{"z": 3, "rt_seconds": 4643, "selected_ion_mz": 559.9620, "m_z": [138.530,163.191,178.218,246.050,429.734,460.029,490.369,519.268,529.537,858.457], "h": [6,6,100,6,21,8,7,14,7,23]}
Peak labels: y4 at 519.268, y6 +PK(gg) at 858.457, y6++ at 429.734
Match: SSFLASLNPK(gg)TWGR
Confidence in the match: 60%

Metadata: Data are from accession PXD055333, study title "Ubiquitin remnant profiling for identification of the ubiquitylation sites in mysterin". This sample is of Homo sapiens origin. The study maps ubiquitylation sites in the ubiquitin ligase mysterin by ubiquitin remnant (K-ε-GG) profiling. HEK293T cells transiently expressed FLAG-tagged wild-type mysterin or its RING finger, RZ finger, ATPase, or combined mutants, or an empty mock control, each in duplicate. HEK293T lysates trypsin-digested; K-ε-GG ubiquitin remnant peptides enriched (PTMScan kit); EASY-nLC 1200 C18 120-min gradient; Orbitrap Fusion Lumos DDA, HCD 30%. Experimental condition: strain: HEK293T; material: cells; genotype: mysterin RING finger and RZ finger mutant (H4014N/H4509A) overexpression; extract: K-ε-GG ubiquitin remnant peptide enrichment. Protein digestion was performed with trypsin. Acquired on Orbitrap Fusion Lumos with HCD.